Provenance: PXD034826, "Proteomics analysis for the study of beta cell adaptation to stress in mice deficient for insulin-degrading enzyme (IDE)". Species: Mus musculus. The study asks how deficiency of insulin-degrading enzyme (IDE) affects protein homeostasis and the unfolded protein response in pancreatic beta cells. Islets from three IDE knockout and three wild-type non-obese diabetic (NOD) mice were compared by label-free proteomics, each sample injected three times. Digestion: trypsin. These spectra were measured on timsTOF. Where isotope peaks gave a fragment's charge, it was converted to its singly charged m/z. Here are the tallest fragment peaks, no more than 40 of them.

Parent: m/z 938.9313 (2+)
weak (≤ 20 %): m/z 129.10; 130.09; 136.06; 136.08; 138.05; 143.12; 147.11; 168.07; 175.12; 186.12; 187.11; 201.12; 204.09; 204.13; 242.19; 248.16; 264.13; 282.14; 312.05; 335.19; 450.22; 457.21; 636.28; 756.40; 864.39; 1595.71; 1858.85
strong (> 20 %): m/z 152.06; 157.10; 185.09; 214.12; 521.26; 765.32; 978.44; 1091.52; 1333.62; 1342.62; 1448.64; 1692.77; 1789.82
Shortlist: {"SPPFDNQLNVEDADSTK": "99%"}
Calculated monoisotopic mass: 1875.8487 Da
Error: -0.3 ppm
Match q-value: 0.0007
Protein match: Secretogranin-3 (Scg3, P47867)
Position in protein: 99-115
Order taken from the database: N6-Q7
Ions assigned:
129.10 → y(1)-H2O
130.09 → y(1)-NH3
147.11 → y(1)
157.10 → a(2)
185.09 → b(2)
186.12 → int. NV-CO
214.12 → int. NV
248.16 → y(2)
264.13 → b(3)-H2O
282.14 → b(3)
335.19 → y(3)
450.22 → y(4)
457.21 → int. PPFD
521.26 → y(5)
636.28 → y(6)
765.32 → y(7)
864.39 → y(8)
978.44 → y(9)
1091.52 → y(10)
1333.62 → y(12)
1448.64 → y(13)
1595.71 → y(14)
1692.77 → y(15)
1789.82 → y(16)